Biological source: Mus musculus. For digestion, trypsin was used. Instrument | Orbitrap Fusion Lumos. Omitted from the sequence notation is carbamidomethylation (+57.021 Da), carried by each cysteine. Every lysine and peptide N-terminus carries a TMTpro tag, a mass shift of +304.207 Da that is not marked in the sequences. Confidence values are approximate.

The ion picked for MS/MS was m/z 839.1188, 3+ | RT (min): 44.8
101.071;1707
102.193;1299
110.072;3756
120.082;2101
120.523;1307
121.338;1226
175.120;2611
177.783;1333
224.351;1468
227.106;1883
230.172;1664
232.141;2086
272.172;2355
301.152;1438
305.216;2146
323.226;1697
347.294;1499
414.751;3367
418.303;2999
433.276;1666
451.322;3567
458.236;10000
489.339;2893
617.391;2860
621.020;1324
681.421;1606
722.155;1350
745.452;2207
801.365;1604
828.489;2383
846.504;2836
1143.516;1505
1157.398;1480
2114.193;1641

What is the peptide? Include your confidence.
{"LAQQTVATGVVNIDEVDPEGR": 0.99}

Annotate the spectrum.
458.236 is y4 | 418.303 is b1 | 489.339 is b2 | 617.391 is b3 | 846.504 is b5 | 175.120 is y1 | 828.489 is b5-H2O | 745.452 is b4 | 305.216 is intact tag | 232.141 is y2 | 101.071 is immonium Q | 801.365 is y7 | 1143.516 is y10